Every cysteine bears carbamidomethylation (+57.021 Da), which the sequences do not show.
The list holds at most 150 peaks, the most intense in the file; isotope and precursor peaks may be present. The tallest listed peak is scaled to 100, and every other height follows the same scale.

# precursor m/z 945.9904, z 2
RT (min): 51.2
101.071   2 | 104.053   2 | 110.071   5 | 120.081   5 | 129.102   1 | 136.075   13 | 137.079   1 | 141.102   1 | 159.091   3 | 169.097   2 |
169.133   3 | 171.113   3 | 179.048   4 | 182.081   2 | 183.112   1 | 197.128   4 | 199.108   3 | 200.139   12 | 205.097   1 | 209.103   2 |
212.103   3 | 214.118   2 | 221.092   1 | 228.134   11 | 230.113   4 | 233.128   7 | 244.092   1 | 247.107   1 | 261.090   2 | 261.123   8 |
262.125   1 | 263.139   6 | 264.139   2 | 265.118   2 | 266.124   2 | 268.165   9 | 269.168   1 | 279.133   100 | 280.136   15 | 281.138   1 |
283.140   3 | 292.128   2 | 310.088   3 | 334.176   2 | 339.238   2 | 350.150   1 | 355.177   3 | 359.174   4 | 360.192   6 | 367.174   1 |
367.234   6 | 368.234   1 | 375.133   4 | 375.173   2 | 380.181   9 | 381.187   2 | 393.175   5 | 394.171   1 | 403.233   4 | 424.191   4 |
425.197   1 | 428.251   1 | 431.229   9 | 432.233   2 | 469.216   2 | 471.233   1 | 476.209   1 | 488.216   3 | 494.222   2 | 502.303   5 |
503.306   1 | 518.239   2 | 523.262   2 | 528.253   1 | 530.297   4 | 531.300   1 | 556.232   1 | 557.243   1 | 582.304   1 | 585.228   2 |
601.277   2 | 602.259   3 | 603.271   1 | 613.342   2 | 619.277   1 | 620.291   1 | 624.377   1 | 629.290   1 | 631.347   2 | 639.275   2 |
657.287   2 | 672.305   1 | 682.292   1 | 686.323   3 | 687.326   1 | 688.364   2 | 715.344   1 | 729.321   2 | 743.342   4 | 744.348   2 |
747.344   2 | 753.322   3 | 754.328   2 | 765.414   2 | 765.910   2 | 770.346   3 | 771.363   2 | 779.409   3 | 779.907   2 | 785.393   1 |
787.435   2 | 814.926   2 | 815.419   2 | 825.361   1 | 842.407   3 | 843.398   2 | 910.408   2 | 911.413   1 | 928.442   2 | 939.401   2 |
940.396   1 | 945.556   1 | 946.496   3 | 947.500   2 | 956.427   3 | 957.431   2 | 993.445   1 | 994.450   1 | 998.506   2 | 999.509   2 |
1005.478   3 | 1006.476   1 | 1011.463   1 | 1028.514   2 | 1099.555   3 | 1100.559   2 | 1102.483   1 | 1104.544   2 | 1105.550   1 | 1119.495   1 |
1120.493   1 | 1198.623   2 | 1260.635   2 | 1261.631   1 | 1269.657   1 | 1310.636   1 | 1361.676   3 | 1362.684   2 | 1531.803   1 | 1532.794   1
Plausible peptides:
* YPVAVTGVVGYVGTGHAPF [99%]
Mods: none; Chemical formula: C90H131N21O24; Mass error: -0.7 ppm; Share of listed intensity explained: 29%; Cleavages seen: 14 of 18; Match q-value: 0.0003; Neutral mass: 1889.966 Da; Order taken from the database: Y1-P2, G10-Y11, G13-T14, P18-F19
Marked peaks: 136.08 [imm. Y]; 268.17 [internal PVA]; 431.23 [b4]; 261.12 [b2]; 233.13 [a2]; 367.23 [internal PVAV]; 263.14 [y2]; 360.19 [b3]; 120.08 [imm. F]; 110.07 [imm. H]; 502.30 [a5]; 530.30 [b5]; 403.23 [a4]; 1361.68 [y14]; 779.41 [b16++]; 686.32 [y7]; 1005.48 [y10]; 1362.68 [y14 isotope]; 779.91 [b16++ isotope]; 334.18 [y3]; 1104.54 [y11]; 1260.64 [y13]; 787.44 [b8]; 432.23 [b4 isotope]; 688.36 [b7]; 266.12 [internal GHA]; 814.93 [b17++]; 631.35 [b6]; 1105.55 [y11 isotope]; 368.23 [internal PVAV isotope]; 1261.63 [y13 isotope]; 528.25 [y5]; 503.31 [a5 isotope]; 687.33 [y7 isotope]; 262.13 [b2 isotope]; 269.17 [internal PVA isotope]; 1006.48 [y10 isotope]; 471.23 [y4]; 785.39 [y8]; 137.08 [imm. Y isotope]; 367.17 [internal TGHA]; 1532.79 [y16 isotope]; 531.30 [b5 isotope]; 1531.80 [y16]

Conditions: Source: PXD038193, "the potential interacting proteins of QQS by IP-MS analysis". The analysed material came from Arabidopsis thaliana. The sample: material: anthers; time: flower stage 12-15; genotype: wild type; extract: anti-FLAG immunoprecipitation. Protease used: trypsin. Tandem mass spectra were obtained on LTQ by means of HCD fragmentation.